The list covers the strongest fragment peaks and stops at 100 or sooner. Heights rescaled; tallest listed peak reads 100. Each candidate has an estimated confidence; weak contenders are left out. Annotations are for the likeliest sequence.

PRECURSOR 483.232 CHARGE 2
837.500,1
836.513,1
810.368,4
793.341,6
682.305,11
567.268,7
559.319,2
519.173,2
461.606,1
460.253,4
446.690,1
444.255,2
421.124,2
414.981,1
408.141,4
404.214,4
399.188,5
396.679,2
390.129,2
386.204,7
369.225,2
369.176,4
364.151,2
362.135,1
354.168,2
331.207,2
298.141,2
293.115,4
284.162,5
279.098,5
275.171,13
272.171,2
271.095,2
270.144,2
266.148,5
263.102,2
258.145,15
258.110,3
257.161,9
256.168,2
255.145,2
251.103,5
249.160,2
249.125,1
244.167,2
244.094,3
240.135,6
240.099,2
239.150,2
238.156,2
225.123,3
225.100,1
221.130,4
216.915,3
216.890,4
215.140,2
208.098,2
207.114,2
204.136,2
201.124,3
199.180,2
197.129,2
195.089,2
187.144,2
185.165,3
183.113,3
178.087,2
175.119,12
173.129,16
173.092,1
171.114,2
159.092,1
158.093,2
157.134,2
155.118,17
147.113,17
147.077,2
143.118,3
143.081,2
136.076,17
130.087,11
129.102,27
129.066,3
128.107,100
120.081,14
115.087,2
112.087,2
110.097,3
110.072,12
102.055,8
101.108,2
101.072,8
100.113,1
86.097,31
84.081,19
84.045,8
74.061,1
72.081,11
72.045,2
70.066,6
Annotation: {"E-H2O immonium": 84.045, "K-NH3 immonium": 84.081, "L/I immonium": 86.097, "Q immonium": 101.072, "K immonium": 101.108, "E immonium": 102.055, "a1": 128.107, "y1-H2O": 129.102, "y1-NH3": 130.087, "Y immonium": 136.076, "y1": 147.113, "EQ-H2O internal": 240.099, "QD internal": 244.094, "DY-CO internal": 251.103, "a2": 256.168, "y2-H2O": 257.161, "EQ internal": 258.110, "y2-NH3": 258.145, "b2-H2O": 266.148, "y2": 275.171, "DY internal": 279.098, "b2": 284.162, "YE internal": 293.115, "y3-H2O": 386.204, "DYE-H2O internal": 390.129, "y6-H2O++": 396.679, "b3": 399.188, "y3": 404.214, "DYE internal": 408.141, "y5": 682.305, "y6-NH3": 793.341, "y6": 810.368}
Match: (ac)-LQDYEQK - 90%
PTMs: acetylation on the N-terminus | Share of listed intensity explained: 62% | Bonds covered: 6 of 6

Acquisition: The origin of the sample is Mus musculus. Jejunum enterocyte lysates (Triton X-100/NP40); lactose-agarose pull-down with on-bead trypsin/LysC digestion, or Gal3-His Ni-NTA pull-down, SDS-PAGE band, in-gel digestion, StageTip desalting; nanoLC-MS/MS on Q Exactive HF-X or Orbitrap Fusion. Enzyme used for proteolysis: trypsin. Which fragmentation method? HCD.